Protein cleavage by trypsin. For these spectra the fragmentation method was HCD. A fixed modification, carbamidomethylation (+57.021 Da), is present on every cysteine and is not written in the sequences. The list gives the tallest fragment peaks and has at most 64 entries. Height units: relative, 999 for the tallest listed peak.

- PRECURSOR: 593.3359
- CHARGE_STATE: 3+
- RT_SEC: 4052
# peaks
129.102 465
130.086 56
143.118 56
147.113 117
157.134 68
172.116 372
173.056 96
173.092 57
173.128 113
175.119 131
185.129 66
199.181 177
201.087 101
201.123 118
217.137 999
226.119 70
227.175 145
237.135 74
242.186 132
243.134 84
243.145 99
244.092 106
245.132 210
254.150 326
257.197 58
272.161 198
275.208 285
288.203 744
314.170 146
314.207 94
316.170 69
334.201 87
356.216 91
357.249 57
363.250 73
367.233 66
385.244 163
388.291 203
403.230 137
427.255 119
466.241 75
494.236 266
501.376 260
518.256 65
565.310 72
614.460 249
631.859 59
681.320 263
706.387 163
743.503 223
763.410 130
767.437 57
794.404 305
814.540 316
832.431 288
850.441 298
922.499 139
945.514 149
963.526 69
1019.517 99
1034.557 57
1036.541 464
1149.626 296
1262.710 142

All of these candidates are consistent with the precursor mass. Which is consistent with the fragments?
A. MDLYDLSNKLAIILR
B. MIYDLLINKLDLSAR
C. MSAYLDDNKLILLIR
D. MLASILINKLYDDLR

D, sequence MLASILINKLYDDLR.

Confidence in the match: very strong, 99%
What each peak is: 175.119 [y1], 217.137 [a2], 245.132 [b2], 254.150 [int. LAS-H2O], 272.161 [int. LAS], 288.203 [y2], 314.207 [int. SIL], 316.170 [b3], 385.244 [int. LASI], 403.230 [y3], 518.256 [y4], 631.859 [y10++], 681.320 [y5], 767.437 [y13++], 794.404 [y6], 922.499 [y7], 1019.517 [y8-NH3], 1036.541 [y8], 1149.626 [y9], 1262.710 [y10]
Likely co-fragmented peptide: DGALHVIGSLAEILLKK, 3+, precursor 593.03. Ions: 147.113 [y1], 173.056 [b2], 244.092 [b3], 275.208 [y2], 388.291 [y3], 494.236 [b5], 501.376 [y4], 614.460 [y5], 706.387 [b7], 743.503 [y6], 763.410 [b8], 814.540 [y7], 850.441 [b9], 963.526 [b10], 1034.557 [b11]